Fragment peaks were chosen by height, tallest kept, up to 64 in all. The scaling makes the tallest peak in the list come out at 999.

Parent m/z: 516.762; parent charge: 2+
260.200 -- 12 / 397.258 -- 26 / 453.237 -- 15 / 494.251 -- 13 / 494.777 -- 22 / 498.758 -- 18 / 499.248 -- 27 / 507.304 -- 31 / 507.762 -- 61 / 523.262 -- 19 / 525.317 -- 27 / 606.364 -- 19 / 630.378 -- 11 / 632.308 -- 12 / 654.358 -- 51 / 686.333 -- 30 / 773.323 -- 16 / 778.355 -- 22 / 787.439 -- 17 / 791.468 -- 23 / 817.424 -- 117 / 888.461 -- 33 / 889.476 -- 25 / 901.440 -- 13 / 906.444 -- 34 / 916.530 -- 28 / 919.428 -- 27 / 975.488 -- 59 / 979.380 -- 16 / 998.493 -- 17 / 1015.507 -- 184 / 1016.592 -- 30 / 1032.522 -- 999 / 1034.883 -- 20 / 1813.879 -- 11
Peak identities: 260.200: y2 +KI, 397.258: y3 +H, 525.317: y4 +Q, 654.358: y5 +E, 817.424: y6 +Y, 888.461: y7 +A, 975.488: y8 +S, 773.323: b7, 507.304: y4-H2O, 507.762: prec-H2O++, 1032.522: prec, 889.476: y7 isotope
Proposed peptide: GSAYEQHKI - secure
Mods: none
Theoretical neutral mass: 1031.5036 Da
Matched intensity: 70%
Bond coverage: 7 of 8
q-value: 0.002
From protein: Inositol 1,4,5-trisphosphate receptor-interacting protein-like 2 (ITPRIPL2, Q3MIP1)
Protein positions: 160-168
Species: Homo sapiens
Precursor neutral mass: 1031.509 Da
Residues whose order the peaks leave open: K8-I9

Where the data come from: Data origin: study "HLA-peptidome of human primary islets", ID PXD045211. Sample source (organism): Homo sapiens. Sample conditions: material: pancreatic islets; clinical group: non-diabetic donor; treatment: none (untreated); extract: HLA class I-bound peptides (W6/32 immunoprecipitation). Digestion: none; peptides measured without protease treatment. Instrument for these spectra: timsTOF SCP.